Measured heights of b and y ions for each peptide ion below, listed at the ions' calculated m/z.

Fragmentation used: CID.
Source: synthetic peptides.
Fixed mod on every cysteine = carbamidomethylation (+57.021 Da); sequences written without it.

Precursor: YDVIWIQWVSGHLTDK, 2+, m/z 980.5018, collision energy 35
BEGIN PEAKS
* 279.098=2 <b2>
* 363.187=9 <y3>
* 378.166=21 <b3>
* 428.730=3 <y8 2+>
* 476.271=12 <y4>
* 491.250=9 <b4>
* 521.769=1 <y9 2+>
* 585.799=4 <y10 2+>
* 613.330=9 <y5>
* 642.341=3 <y11 2+>
* 670.352=39 <y6>
* 677.329=32 <b5>
* 735.380=36 <y12 2+>
* 742.870=2 <b12 2+>
* 757.384=93 <y7>
* 790.413=24 <b6>
* 791.922=31 <y13 2+>
* 799.412=4 <b13 2+>
* 841.457=37 <y14 2+>
* 849.936=8 <b14 2+>
* 856.452=55 <y8>
* 898.970=8 <y15 2+>
* 907.449=10 <b15 2+>
* 918.472=17 <b7>
* 1042.532=92 <y9>
* 1104.551=24 <b8>
* 1170.590=99 <y10>
* 1203.620=25 <b9>
* 1283.674=100 <y11>
* 1290.652=12 <b10>
* 1347.673=2 <b11>
* 1469.754=94 <y12>
* 1484.732=14 <b12>
* 1582.838=7 <y13>
* 1597.816=20 <b13>
* 1681.906=1 <y14>
* 1698.864=10 <b14>
* 1813.891=10 <b15>
END PEAKS

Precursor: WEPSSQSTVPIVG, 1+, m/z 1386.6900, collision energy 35
BEGIN PEAKS
* 585.361=2 <y6>
* 715.305=3 <b6>
* 800.451=4 <y8>
* 802.337=3 <b7>
* 903.384=4 <b8>
* 974.515=7 <y10>
* 1002.453=100 <b9>
* 1071.568=17 <y11>
* 1212.589=10 <b11>
* 1311.658=20 <b12>
END PEAKS

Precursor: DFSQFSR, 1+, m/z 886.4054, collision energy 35
BEGIN PEAKS
* 478.193=1 <b4>
* 624.310=3 <y5>
* 625.262=3 <b5>
* 771.378=100 <y6>
END PEAKS

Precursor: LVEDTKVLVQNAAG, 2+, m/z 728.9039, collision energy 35
BEGIN PEAKS
* 213.160=1 <b2>
* 332.156=7 <y4>
* 342.202=3 <b3>
* 450.269=1 <y9 2+>
* 457.229=4 <b4>
* 460.215=33 <y5>
* 499.300=2 <b9 2+>
* 500.793=2 <y10 2+>
* 558.277=8 <b5>
* 559.283=32 <y6>
* 563.329=4 <b10 2+>
* 620.351=16 <b11 2+>
* 622.828=6 <y12 2+>
* 655.869=100 <b12 2+>
* 672.367=20 <y7>
* 686.372=9 <b6>
* 691.388=94 <b13 2+>
* 771.436=7 <y8>
* 785.440=20 <b7>
* 898.524=53 <b8>
* 899.531=38 <y9>
* 997.593=59 <b9>
* 1000.579=4 <y10>
* 1115.605=3 <y11>
* 1125.651=25 <b10>
* 1239.694=4 <b11>
* 1244.648=3 <y12>
END PEAKS

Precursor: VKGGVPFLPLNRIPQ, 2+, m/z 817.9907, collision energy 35
BEGIN PEAKS
* 244.129=2 <y2>
* 342.214=7 <b4>
* 441.282=15 <b5>
* 513.314=2 <y4>
* 597.853=3 <y10 2+>
* 627.357=2 <y5>
* 639.888=4 <b12 2+>
* 647.388=2 <y11 2+>
* 685.403=3 <b7>
* 696.430=23 <b13 2+>
* 704.409=2 <y13 2+>
* 740.441=1 <y6>
* 744.956=10 <b14 2+>
* 768.456=6 <y14 2+>
* 798.487=16 <b8>
* 837.494=37 <y7>
* 950.578=5 <y8>
* 1008.624=2 <b10>
* 1097.647=3 <y9>
* 1122.667=1 <b11>
* 1194.699=100 <y10>
* 1278.768=1 <b12>
* 1293.768=1 <y11>
* 1350.789=2 <y12>
* 1391.852=10 <b13>
* 1407.811=8 <y13>
* 1488.905=2 <b14>
END PEAKS

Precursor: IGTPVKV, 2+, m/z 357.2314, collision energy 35
BEGIN PEAKS
* 118.086=9 <y1>
* 171.113=21 <b2>
* 221.655=5 <y4 2+>
* 246.181=7 <y2>
* 272.160=84 <b3>
* 298.692=7 <b6 2+>
* 300.689=5 <y6 2+>
* 345.250=12 <y3>
* 442.302=100 <y4>
* 468.282=11 <b5>
* 543.350=46 <y5>
* 596.377=21 <b6>
* 600.372=32 <y6>
END PEAKS

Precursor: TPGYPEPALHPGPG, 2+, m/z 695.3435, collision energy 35
BEGIN PEAKS
* 230.114=4 <y3>
* 256.129=2 <b3>
* 327.166=100 <y4>
* 373.203=2 <y8 2+>
* 419.193=10 <b4>
* 464.225=3 <y5>
* 486.251=4 <y10 2+>
* 516.245=2 <b5>
* 532.264=2 <b10 2+>
* 567.783=15 <y11 2+>
* 577.309=2 <y6>
* 580.790=5 <b11 2+>
* 596.293=21 <y12 2+>
* 609.301=21 <b12 2+>
* 644.820=7 <y13 2+>
* 645.288=15 <b6>
* 648.346=17 <y7>
* 657.828=53 <b13 2+>
* 742.341=2 <b7>
* 745.399=8 <y8>
* 813.378=7 <b8>
* 874.442=6 <y9>
* 926.462=4 <b9>
* 971.495=32 <y10>
* 1063.521=12 <b10>
* 1134.558=4 <y11>
* 1191.579=2 <y12>
* 1217.595=5 <b12>
END PEAKS